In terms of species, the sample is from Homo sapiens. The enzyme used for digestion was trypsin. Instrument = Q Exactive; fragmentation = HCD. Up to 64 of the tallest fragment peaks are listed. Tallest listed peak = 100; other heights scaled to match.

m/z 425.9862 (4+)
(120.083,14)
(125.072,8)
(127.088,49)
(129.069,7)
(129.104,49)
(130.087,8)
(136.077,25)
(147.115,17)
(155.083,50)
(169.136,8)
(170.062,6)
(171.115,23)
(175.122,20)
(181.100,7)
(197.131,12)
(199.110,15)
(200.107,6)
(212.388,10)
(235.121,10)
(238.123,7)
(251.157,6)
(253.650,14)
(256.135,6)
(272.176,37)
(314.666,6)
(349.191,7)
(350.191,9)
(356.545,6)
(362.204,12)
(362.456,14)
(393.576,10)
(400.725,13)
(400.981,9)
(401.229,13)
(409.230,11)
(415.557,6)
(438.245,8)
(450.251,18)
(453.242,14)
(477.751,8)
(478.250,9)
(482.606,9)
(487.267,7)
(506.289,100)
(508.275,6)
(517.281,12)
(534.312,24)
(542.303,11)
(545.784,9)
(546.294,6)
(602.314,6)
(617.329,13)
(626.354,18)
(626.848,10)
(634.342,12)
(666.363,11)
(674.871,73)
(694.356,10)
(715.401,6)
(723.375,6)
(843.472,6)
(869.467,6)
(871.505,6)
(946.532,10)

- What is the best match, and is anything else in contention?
  TPGPPPAHGAALQPHPR 0.99

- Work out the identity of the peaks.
  127.088,int. PG-CO
129.069,int. GA
155.083,int. PG
171.115,a2
175.122,y1
181.100,b2-H2O
199.110,b2
200.107,int. GAA
235.121,int. PH
238.123,b3-H2O
253.650,y4++
256.135,b3
272.176,y2
349.191,int. PGPP
362.204,y14++++
362.456,y14++++ isotope
400.725,y16++++
401.229,y7-NH3++
409.230,y3
450.251,y13+++
477.751,b11++
478.250,b11++ isotope
482.606,y14+++
506.289,y4
517.281,int. PGPPPA
542.303,y10++
617.329,y5-NH3
626.354,y12++
634.342,y5
666.363,y13-NH3++
674.871,y13++
946.532,y9